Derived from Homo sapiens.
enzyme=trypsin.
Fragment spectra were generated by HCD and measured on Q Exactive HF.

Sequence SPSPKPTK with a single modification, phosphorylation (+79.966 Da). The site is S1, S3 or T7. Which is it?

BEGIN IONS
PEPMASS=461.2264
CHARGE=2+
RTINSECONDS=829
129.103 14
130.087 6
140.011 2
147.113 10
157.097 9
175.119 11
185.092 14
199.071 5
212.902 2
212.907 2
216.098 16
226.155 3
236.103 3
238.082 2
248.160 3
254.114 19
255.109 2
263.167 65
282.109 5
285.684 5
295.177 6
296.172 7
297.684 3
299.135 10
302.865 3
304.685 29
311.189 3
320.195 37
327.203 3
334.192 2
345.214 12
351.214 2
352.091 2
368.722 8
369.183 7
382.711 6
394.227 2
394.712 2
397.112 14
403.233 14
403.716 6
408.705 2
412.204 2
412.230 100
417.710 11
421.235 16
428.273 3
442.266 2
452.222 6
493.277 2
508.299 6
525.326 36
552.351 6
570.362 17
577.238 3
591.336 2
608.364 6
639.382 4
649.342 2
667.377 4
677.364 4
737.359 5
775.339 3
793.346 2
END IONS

Site assignment: S3 (SPS(ph)PKPTK). Fits S3, not S1: b2 at 185.092, y6^2 at 369.183 and y7^2 at 417.710. The assignment to S3 agrees with y5^2 at 285.684, y3 at 345.214 and y5 at 570.362, while the assignment to T7 does not.

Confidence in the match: 99%
What each peak is:
- 320.195: y6-H3PO4^2
- 254.114: b3-H3PO4
- 570.362: y5
- 129.103: y1-H2O
- 185.092: b2
- 345.214: y3
- 417.710: y7^2
- 147.113: y1
- 157.097: a2
- 368.722: y7-H3PO4^2
- 369.183: y6^2
- 452.222: p-H2O^2
- 552.351: y5-H2O
- 130.087: y1-NH3
- 285.684: y5^2
- 737.359: y6
- 639.382: y6-H3PO4
- 677.364: b7-H3PO4
- 577.238: b5
- 248.160: y2
- 327.203: y3-H2O
- 775.339: b7
- 226.155: internal-PK
- 352.091: b3
- 408.705: y7-H2O^2